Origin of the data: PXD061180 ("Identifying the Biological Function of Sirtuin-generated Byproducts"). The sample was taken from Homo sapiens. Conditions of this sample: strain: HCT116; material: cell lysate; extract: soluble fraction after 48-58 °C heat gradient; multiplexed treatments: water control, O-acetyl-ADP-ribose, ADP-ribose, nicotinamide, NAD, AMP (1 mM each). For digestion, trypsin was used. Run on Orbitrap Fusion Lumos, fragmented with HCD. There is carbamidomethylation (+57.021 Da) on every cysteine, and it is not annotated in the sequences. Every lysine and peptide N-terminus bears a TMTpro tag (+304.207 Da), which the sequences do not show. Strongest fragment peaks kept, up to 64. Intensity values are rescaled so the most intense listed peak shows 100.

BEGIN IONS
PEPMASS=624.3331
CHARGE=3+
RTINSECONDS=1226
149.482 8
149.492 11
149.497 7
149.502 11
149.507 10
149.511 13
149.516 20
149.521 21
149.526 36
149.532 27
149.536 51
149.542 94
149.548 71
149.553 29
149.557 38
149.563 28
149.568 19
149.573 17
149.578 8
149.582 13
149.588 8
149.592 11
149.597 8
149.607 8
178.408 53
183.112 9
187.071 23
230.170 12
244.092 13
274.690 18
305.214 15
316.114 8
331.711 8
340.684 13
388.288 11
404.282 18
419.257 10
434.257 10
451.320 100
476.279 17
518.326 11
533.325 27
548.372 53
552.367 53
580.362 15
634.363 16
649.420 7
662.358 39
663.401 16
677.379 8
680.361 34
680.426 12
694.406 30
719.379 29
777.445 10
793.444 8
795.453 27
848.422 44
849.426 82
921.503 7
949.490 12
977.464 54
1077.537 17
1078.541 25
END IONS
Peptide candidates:
1. NGWGEEVDQTK	firm, 99%
Modified residues: only the fixed ones | Theoretical neutral mass: 1869.9718 Da | Precursor error: +3.0 ppm | Backbone bonds with an ion: 10 of 10 | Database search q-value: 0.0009 | Organism: Homo sapiens | Order taken from the database: none
Matched peaks:
451.320 y1
552.367 y2
680.426 y3
795.453 y4
419.257 b1
476.279 b2
662.358 b3
719.379 b4
848.422 b5
977.464 b6
663.401 y3-NH3
331.711 y3-H2O²⁺
777.445 y4-H2O
634.363 a3
316.114 int(GEE)
305.214 tag ion